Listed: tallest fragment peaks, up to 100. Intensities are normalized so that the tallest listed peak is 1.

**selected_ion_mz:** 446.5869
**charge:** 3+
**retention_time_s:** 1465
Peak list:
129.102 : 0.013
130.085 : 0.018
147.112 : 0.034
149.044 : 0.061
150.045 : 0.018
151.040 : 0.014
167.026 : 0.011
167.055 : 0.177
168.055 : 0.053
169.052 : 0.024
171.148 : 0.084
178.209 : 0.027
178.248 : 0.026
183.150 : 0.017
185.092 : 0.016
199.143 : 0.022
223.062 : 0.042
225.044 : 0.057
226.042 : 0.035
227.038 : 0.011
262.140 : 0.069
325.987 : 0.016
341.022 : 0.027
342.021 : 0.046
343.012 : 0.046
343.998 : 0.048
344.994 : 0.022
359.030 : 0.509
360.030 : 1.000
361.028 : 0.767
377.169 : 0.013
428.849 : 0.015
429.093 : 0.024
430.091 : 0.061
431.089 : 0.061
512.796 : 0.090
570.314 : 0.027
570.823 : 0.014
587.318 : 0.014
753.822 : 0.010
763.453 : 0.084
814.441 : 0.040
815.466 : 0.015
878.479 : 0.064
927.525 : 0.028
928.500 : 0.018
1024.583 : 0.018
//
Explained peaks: {"129.102": "y1-H2O", "130.085": "y1-NH3", "147.112": "y1", "171.148": "a2", "199.143": "b2", "262.140": "y2", "377.169": "y3", "512.796": "y9²⁺", "570.314": "y10²⁺", "587.318": "b11-H2O²⁺", "814.441": "y7", "927.525": "y8", "1024.583": "y9"}
Peptide: VVDPLARPIDDK (prob. 90%)
Formula: C59H100N16O19 | Theoretical neutral mass: 1336.7351 Da | Matched intensity: 12% | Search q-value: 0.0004 | Neutral mass: 1336.739 Da | Residues the ladder does not order: A6-I9

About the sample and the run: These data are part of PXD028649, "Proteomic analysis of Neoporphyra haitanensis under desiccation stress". Biological source: Pyropia haitanensis. Experimental condition: material: thalli; treatment: hydrated (control). enzyme=trypsin. Peptides were fragmented with HCD and the spectra were recorded on Orbitrap Fusion Lumos.